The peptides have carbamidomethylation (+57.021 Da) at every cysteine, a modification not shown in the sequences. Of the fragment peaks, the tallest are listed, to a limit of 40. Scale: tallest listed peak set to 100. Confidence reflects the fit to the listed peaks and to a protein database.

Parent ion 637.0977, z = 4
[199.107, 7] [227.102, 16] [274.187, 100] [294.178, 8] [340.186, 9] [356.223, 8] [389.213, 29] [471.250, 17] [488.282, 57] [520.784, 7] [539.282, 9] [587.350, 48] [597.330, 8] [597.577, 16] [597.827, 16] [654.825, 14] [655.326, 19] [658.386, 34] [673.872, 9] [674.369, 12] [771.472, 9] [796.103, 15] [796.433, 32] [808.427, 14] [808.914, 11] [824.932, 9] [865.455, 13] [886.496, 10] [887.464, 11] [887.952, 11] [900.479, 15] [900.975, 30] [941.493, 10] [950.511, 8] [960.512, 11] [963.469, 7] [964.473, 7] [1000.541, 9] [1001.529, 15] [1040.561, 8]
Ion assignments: {"274.187": "y2", "389.213": "y3", "488.282": "y4", "587.350": "y5", "294.178": "y5^2", "658.386": "y6", "771.472": "y7", "886.496": "y8", "1001.529": "y9", "674.369": "y12^2", "824.932": "y15^2", "960.512": "y18^2", "796.433": "y22^3", "597.577": "y22^4", "887.952": "b17^2", "471.250": "y4-NH3", "900.975": "y17-H2O^2", "199.107": "int(PE-CO)", "227.102": "int(PE)", "340.186": "int(PEL)", "597.827": "y22^4+i"}
Shortlist: {"SAPELKTGISDVFAKN(+0.98)DLAVVDVR": 0.60, "SAPELKTGISDVFAKNDLAVVDVR with an M+1 precursor": 0.20}
Protein: Nucleolin (NCL, P19338)
Residues: 319-342
Species: Homo sapiens
Observed mass: 2544.362 Da

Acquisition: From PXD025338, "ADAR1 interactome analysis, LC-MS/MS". The sample analysed here came from Homo sapiens. Sample details: strain: HEK-293T; material: cells. Proteolysis: trypsin. Which instrument and fragmentation? Q Exactive and HCD.